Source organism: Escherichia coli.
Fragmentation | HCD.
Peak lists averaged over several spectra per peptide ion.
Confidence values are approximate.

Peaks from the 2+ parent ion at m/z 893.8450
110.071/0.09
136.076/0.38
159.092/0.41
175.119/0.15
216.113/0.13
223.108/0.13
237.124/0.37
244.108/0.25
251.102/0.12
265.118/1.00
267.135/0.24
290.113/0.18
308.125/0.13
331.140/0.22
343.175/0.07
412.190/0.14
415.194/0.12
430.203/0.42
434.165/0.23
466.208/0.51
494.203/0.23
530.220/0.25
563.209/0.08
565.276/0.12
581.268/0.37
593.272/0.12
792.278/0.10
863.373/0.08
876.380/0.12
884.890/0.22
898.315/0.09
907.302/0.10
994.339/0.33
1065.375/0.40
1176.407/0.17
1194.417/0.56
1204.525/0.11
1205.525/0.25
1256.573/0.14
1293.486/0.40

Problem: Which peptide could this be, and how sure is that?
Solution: YSGWVEASDNDEHYD
Estimated probability: 99%

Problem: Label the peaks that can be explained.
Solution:
m/z 1194.42: y10
m/z 466.21: a4
m/z 430.20: int SGWV
m/z 159.09: Imm-W
m/z 1065.38: y9
m/z 1293.49: y11
m/z 136.08: Imm-Y
m/z 994.34: y8
m/z 244.11: int GW
m/z 434.17: y3
m/z 494.20: b4
m/z 331.14: int SGW
m/z 290.11: b3-H2O
m/z 1176.41: y10-H2O
m/z 223.11: a2
m/z 216.11: int GW-CO
m/z 308.13: b3
m/z 565.28: a5
m/z 593.27: b5
m/z 251.10: b2
m/z 415.19: int WVE
m/z 792.28: y6
m/z 907.30: y7
m/z 110.07: Imm-H
m/z 563.21: y4
m/z 343.18: int GWV

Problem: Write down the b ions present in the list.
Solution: b2, b3, b4 and b5.

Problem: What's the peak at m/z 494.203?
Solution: The peak at m/z 494.203 comes from b4, that is, the first 4 residues (YSGW), charge 1+.

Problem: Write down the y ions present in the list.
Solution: y3, y4, y6, y7, y8, y9, y10 and y11.